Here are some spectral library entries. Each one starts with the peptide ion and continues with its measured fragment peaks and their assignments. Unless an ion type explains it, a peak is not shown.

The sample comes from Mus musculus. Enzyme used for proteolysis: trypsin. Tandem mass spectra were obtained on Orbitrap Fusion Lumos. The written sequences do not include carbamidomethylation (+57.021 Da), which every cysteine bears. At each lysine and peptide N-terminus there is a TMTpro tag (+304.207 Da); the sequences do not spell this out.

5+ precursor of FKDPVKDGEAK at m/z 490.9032
102.055: 741 imm E
120.081: 866 imm F
261.684: 402 y2(2+)
305.216: 3042 tag ion
442.799: 1955 b2(2+)
451.322: 3989 y1
452.282: 450 b1
500.312: 9999 b3(2+)
522.360: 2342 y2
543.353: 539 b6(3+)
548.839: 1313 b4(2+)
628.383: 1120 y6(2+)
708.424: 347 y4
734.408: 445 KDGE internal
Certainty: very high

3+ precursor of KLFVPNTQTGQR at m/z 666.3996
120.081: 1815 imm F
158.092: 1037 y1-NH3
175.119: 6710 y1
305.216: 3137 tag ion
425.808: 2853 b2(2+)
499.342: 4009 b3(2+)
548.877: 2836 b4(2+)
804.395: 1322 y7
901.454: 9999 y8
1000.521: 1809 y9
1260.676: 2707 y11
Certainty: very high